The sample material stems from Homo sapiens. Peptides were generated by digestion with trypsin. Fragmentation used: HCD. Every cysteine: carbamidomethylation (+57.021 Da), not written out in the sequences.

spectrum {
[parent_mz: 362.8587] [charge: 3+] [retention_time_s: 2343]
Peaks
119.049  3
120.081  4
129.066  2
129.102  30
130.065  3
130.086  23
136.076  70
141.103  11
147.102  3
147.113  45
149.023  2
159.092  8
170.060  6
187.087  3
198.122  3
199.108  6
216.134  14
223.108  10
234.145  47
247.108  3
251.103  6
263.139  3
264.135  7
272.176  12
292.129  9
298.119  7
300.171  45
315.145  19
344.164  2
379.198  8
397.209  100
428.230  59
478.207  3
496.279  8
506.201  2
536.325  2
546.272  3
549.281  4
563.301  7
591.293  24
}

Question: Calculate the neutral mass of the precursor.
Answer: Using (m/z − 1.00728) × 3, the mass is 1085.554 Da.

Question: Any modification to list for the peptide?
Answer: Negative.

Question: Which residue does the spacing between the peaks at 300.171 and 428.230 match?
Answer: They sit 128.059 apart, and that matches glutamine (Q) (residue mass 128.059).

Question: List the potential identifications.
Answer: IWQYVYSK - 99%

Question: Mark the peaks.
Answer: y1-H2O 129.102, y1-NH3 130.086, Imm-Y 136.076, y1 147.113, Imm-W 159.092, y3^2 199.108, y2-H2O 216.134, YS-CO internal 223.108, y2 234.145, YS internal 251.103, y6^3 263.139, QY-CO internal 264.135, a2 272.176, QY internal 292.129, b2 300.171, WQ internal 315.145, y3-H2O 379.198, y3 397.209, b3 428.230, WQY internal 478.207, y4 496.279, a4 563.301, b4 591.293